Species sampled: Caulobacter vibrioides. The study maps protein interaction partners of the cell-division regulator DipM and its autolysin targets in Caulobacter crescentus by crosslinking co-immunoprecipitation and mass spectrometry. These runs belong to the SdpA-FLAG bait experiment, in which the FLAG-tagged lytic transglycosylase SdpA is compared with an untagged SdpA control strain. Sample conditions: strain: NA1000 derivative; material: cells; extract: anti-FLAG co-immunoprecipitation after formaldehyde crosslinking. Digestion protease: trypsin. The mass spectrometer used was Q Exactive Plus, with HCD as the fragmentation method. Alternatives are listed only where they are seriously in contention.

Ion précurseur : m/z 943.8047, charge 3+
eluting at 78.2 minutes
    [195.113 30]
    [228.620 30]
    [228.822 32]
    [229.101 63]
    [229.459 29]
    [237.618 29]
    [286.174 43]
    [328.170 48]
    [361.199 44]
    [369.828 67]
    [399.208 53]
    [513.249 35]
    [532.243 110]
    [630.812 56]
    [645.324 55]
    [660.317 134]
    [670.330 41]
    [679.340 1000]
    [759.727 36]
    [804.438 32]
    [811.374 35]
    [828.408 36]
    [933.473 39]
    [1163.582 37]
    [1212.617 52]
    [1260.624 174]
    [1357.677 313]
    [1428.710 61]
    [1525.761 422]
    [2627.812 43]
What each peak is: 361.20 -> y_2 +WR; 804.44 -> y_7; 933.47 -> y_8 +E; 1163.58 -> y_10 +TE; 1260.62 -> y_11 +P; 630.81 -> y_11(2+); 1357.68 -> y_12 +P; 679.34 -> y_12(2+); 1428.71 -> y_13 +A; 1525.76 -> y_14 +P; 532.24 -> b_5; 645.32 -> b_6 +L; 670.33 -> y_12-H2O(2+); 828.41 -> y_15-NH3(2+); 195.11 -> int. PP; 229.10 -> int. PM; 286.17 -> int. TLA; 328.17 -> int. PMV; 399.21 -> int. PMVA; 513.25 -> int. PMVAN; 660.32 -> int. PMVANF
Top candidate: MDTLALPMVANFPAPPTEEASTAIWR (confidence 90%)
PTMs: none | Error: +1.6 ppm | Explained intensity: 89% | From protein: Soluble lytic murein transglycosylase SdpA (sdpA, A0A0H3C7P1) | Protein positions: 280-305 | Protein's organism: Caulobacter vibrioides | Termini: one end was not made by the enzyme